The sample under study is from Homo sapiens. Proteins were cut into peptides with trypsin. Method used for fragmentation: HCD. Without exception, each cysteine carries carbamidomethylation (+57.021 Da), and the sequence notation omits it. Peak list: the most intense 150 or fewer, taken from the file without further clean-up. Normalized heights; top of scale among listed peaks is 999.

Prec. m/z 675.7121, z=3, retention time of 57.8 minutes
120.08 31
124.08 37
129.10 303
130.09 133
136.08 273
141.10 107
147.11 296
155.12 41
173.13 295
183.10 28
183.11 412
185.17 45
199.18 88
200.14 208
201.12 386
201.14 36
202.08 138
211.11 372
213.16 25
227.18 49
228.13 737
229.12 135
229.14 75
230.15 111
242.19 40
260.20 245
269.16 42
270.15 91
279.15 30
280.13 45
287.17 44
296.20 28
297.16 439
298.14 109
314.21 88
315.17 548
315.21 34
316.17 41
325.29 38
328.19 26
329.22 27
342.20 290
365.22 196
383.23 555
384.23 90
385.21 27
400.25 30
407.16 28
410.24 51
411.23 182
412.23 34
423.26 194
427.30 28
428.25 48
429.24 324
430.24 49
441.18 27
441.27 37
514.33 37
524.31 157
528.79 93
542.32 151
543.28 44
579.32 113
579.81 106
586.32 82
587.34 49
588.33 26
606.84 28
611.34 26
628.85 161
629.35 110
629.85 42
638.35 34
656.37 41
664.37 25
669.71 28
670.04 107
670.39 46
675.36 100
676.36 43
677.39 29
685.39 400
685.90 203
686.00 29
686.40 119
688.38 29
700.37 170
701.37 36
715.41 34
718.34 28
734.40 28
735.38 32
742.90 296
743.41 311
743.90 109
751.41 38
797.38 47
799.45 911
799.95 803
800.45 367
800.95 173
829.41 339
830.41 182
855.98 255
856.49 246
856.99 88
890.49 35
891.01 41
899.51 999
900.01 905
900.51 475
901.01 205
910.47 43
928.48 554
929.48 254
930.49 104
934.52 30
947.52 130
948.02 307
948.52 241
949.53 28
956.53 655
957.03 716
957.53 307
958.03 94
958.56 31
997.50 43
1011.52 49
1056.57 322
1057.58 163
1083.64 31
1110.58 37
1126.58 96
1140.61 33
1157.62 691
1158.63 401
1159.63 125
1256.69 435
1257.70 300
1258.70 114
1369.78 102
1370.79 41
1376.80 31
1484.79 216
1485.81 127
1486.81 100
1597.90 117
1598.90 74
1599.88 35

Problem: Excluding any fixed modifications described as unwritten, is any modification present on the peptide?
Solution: No.

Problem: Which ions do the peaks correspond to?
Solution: 147.11: y1 | 260.20: y2 | 423.26: y3 | 586.32: y4 | 700.37: y5 | 829.41: y6 | 928.48: y7 | 1056.57: y8 | 528.79: y8 2+ | 1157.62: y9 | 579.32: y9 2+ | 1256.69: y10 | 628.85: y10 2+ | 1369.78: y11 | 685.39: y11 2+ | 1484.79: y12 | 742.90: y12 2+ | 1597.90: y13 | 799.45: y13 2+ | 855.98: y14 2+ | 899.51: y15 2+ | 956.53: y16 2+ | 228.13: b2 | 315.17: b3 | 428.25: b4 | 656.37: b6 | 129.10: y1-H2O | 130.09: y1-NH3 | 242.19: y2-H2O | 910.47: y7-H2O | 1140.61: y9-NH3 | 890.49: y15-H2O 2+ | 947.52: y16-H2O 2+ | 948.02: y16-NH3 2+ | 211.11: b2-NH3 | 297.16: b3-H2O | 298.14: b3-NH3 | 410.24: b4-H2O | 411.23: b4-NH3 | 524.31: b5-NH3 | 638.35: b6-H2O | 200.14: a2 | 287.17: a3 | 669.71: precursor-H2O 3+ | 670.04: precursor-NH3 3+ | 173.13: internal SI-CO | 183.11: internal SI-H2O | 185.17: internal IV-CO | 199.18: internal IL-CO | 201.12: internal SI | 202.08: internal NS | 213.16: internal IV | 227.18: internal IL | 229.12: internal LD | 230.15: internal TK | 296.20: internal SIL-H2O | 314.21: internal SIL | 328.19: internal DIV | 329.22: internal VTK | 342.20: internal ILD | 407.16: internal ENY | 429.24: internal SILD | 441.18: internal NYY | 441.27: internal LDIV | 136.08: immonium Y | 201.14: a2 isotope | 229.14: b2 isotope | 316.17: b3 isotope | 412.23: b4-NH3 isotope | 430.24: internal SILD isotope | 579.81: y9 2+ isotope | 685.90: y11 2+ isotope | 686.40: y11 2+ 2nd isotope | 701.37: y5 isotope | 743.41: y12 2+ isotope | 743.90: y12 2+ 2nd isotope | 799.95: y13 2+ isotope | 800.45: y13 2+ 2nd isotope | 800.95: y13 2+ 3rd isotope | 830.41: y6 isotope | 856.49: y14 2+ isotope | 856.99: y14 2+ 2nd isotope | 900.01: y15 2+ isotope | 900.51: y15 2+ 2nd isotope | 901.01: y15 2+ 3rd isotope | 929.48: y7 isotope | 930.49: y7 2nd isotope | 948.52: y16-NH3 2+ isotope | 957.03: y16 2+ isotope | 957.53: y16 2+ 2nd isotope | 958.03: y16 2+ 3rd isotope | 1057.58: y8 isotope | 1158.63: y9 isotope | 1159.63: y9 2nd isotope | 1257.70: y10 isotope | 1258.70: y10 2nd isotope | 1370.79: y11 isotope | 1598.90: y13 isotope

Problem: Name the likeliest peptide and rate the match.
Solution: INSILDIVTKVENYYLK, 90%

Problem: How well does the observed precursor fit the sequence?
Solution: The calculated value is m/z 675.7137, and the resulting error is -2.4 ppm.

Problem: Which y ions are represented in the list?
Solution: y1, y2, y3, y4, y5, y6, y7, y8, y9, y10, y11, y12, y13, y14, y15 and y16.